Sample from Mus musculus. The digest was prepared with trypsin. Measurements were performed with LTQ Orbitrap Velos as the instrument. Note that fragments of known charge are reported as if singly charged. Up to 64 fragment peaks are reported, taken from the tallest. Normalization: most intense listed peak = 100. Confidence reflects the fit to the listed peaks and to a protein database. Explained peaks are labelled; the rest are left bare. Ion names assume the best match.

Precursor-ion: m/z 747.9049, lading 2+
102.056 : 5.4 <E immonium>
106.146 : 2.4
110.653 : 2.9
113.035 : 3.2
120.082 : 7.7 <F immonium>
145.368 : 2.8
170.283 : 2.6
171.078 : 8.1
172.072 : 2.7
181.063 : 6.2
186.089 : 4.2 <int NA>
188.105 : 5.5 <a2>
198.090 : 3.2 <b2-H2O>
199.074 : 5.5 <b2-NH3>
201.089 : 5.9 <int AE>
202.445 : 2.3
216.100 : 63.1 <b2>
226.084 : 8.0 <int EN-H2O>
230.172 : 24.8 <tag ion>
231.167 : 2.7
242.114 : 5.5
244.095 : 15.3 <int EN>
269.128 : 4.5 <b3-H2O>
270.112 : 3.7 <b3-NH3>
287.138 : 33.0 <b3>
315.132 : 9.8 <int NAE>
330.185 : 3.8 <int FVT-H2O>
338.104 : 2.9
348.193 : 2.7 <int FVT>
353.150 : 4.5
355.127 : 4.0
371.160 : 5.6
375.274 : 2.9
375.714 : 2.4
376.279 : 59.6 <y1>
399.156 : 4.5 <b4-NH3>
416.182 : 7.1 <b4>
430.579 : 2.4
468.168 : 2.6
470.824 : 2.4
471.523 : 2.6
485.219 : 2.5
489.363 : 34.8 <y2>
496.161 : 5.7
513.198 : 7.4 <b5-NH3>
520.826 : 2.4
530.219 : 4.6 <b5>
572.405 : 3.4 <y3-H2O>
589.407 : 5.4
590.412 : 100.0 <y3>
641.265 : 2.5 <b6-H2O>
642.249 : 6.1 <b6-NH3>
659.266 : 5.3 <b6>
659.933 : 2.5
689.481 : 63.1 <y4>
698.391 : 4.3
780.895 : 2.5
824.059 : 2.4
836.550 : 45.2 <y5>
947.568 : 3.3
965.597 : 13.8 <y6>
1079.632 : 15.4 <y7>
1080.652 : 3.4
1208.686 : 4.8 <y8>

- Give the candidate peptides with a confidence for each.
  TNAENEFVTIK[TMT6plex]
Match probability: 0.99
Runners-up: none found

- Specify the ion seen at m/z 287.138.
  m/z 287.138: b3, the first 3 residues (TNA), charge 1+.

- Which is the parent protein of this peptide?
  Keratin, type II cytoskeletal 1 (Krt1, P04104), residues 286 to 296 (not unique: other genes encoding it, 1).

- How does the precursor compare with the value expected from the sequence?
  Calc. m/z 747.9037, error +1.6 ppm.